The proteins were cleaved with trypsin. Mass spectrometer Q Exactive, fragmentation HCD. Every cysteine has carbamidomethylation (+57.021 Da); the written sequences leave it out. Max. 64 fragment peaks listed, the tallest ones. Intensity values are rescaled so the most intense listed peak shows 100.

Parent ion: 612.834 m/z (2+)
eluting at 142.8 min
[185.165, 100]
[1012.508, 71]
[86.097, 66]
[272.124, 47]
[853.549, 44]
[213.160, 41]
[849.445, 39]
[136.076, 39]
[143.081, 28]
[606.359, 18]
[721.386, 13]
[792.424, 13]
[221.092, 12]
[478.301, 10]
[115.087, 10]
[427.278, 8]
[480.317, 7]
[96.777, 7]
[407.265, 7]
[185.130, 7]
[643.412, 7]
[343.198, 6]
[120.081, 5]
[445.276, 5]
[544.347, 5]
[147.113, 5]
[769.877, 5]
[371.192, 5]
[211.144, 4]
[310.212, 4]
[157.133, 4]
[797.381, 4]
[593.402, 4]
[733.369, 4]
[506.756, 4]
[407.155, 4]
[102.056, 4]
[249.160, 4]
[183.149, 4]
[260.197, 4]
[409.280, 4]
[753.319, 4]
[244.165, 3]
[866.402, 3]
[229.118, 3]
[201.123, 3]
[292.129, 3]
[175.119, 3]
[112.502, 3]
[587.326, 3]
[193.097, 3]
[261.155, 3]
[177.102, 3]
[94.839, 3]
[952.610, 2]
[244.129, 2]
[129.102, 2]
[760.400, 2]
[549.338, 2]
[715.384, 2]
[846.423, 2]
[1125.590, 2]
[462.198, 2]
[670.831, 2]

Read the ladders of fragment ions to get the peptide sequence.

The precursor is at m/z 612.834, its charge is 2+, and its neutral mass is 1223.653 Da.

y ladder, read from the C-terminal end, beginning with water plus a proton (19.018):
y1 147.113: +128.095 = K
y2 260.197: +113.084 = L/I
y3 407.265: +147.068 = F
y4 478.301: +71.036 = A
y5 549.338: +71.037 = A
y6 606.359: +57.021 = G
y7 721.386: +115.027 = D
y8 792.424: +71.038 = A
y9 849.445: +57.021 = G
y10 1012.508: +163.063 = Y
y11 1125.590: +113.082 = L/I
From the end of the y ladder to the whole peptide (MH+): 99.07 = V

The matched sequence, VIYGADGAAFLK, has a theoretical mass of 1223.655 Da. The ladders do not distinguish L from I.

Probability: 0.99
Peaks accounted for: a(2) at 185.165 | y(10) at 1012.508 | immonium L/I at 86.097 | b(2) at 213.160 | y(9) at 849.445 | immonium Y at 136.076 | y(6) at 606.359 | y(7) at 721.386 | y(8) at 792.424 | int. YG at 221.092 | y(4) at 478.301 | y(3) at 407.265 | immonium F at 120.081 | y(1) at 147.113 | y(10) 2+ at 506.756 | int. YGAD at 407.155 | y(2) at 260.197 | int. YGA at 292.129 | int. YG-CO at 193.097 | y(1)-H2O at 129.102 | y(5) at 549.338 | y(11) at 1125.590
Likely interfering peptide: AAEVPIVVAINK (2+, m/z 612.37): b(2) at 143.081 | y(2) at 261.155 | b(3) at 272.124 | b(4) at 371.192 | y(4) at 445.276 | y(5) at 544.347 | y(6) at 643.412 | y(8) at 853.549